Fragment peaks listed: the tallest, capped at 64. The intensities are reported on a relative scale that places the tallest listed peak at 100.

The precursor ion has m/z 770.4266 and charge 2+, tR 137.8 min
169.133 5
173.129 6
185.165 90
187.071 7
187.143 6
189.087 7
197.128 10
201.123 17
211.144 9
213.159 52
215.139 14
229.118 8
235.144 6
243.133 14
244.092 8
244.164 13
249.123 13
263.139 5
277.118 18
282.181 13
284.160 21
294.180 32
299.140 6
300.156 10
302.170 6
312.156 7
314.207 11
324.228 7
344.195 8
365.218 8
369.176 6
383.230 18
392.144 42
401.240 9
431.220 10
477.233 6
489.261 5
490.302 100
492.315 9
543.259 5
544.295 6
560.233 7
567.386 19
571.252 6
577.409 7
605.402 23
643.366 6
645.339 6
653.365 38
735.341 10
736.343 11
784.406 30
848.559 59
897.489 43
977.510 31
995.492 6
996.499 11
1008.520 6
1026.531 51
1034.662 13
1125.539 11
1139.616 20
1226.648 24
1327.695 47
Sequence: VITSLELMYPVFK
Confidence in the match: 99%
Next best: nothing close
Modified residues: none
Chemical formula: C74H118N14O19S
Calculated monoisotopic mass: 1538.8418 Da
Error: -2.1 ppm
Intensity explained: 61%
Cleavages seen: 9 of 12
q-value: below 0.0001
Taxon: Aquifex aeolicus
Interpreted peaks:
- internal-PV-CO, 169.13
- internal-SL-CO, 173.13
- a2, 185.17
- internal-IT-CO, 187.14
- internal-TS, 189.09
- internal-PV, 197.13
- internal-SL, 201.12
- b2, 213.16
- internal-IT, 215.14
- internal-LE, 243.13
- internal-ITS-H2O, 284.16
- y2, 294.18
- internal-ITS, 302.17
- b3, 314.21
- internal-PVF, 344.20
- b4-H2O, 383.23
- b4, 401.24
- y4, 490.30
- b6, 643.37
- y5, 653.37
- y6, 784.41
- y7, 897.49
- y8-H2O, 1008.52
- y8, 1026.53
- y9, 1139.62
- y10, 1226.65
- y11, 1327.70
Likely interfering peptide: FEDISVPLAPLLPK (2+, m/z 769.94): y2 244.16, b2 277.12, b3 392.14, y5 567.39, y8 848.56, y10 1034.66

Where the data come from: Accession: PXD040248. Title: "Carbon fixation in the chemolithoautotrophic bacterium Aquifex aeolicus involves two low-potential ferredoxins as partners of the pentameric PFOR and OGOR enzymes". Origin (species): Aquifex aeolicus. The sample: strain: VF5; material: cells; medium: SME mineral medium with thiosulfate under H2/CO2; time: late exponential phase; extract: total protein extract (5% SDS), S-Trap digestion. Digested with trypsin. Fragmentation: HCD; instrument: Q Exactive.